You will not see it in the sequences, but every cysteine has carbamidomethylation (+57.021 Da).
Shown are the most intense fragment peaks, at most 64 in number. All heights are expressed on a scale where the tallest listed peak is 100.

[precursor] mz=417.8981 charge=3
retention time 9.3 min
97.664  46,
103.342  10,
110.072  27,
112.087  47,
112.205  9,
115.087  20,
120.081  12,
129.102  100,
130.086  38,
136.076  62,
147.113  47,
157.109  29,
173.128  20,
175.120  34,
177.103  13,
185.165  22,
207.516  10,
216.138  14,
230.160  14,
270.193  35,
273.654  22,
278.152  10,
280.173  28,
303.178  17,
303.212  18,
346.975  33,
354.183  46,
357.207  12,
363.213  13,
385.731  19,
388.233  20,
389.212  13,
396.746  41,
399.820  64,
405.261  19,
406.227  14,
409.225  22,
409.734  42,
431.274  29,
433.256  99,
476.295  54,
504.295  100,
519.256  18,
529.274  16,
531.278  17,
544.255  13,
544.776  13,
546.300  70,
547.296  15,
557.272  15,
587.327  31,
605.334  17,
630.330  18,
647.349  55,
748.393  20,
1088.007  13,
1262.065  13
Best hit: RIYATTDRQK (0.99)
Modifications: none; Molecular formula: C53H90N18O17; Calculated monoisotopic mass: 1250.6731 Da; Error: -0.5 ppm; Intensity explained: 51%; Bond coverage: 7 of 9; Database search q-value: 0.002; Neutral mass: 1250.672 Da; Order not fixed by the main ion series: R1-I2, R8-Q9
Peak labels:
* 112.087 = R-NH3 immonium
* 129.102 = y1-H2O
* 130.086 = y1-NH3
* 136.076 = Y immonium
* 147.113 = y1
* 216.138 = y3++
* 270.193 = b2
* 273.654 = y4++
* 303.178 = b5++
* 405.261 = a3
* 431.274 = y3
* 433.256 = b3
* 504.295 = b4
* 529.274 = y4-NH3
* 544.776 = b9-NH3++
* 546.300 = y4
* 587.327 = b5-H2O
* 605.334 = b5
* 630.330 = y5-NH3
* 647.349 = y5
* 748.393 = y6

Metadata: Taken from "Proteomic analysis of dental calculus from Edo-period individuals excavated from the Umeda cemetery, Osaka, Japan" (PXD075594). Calculus (<10 mg) decalcified with EDTA (Tryps-IN protocol); EDTA supernatant and washed pellet fractions digested with trypsin and Lys-C, C18 StageTip cleanup; LC-MS/MS on Orbitrap Q Exactive Plus. Conditions of this sample: organism: Homo sapiens; material: dental calculus (archaeological). Enzyme: trypsin. Acquisition: HCD on Q Exactive Plus.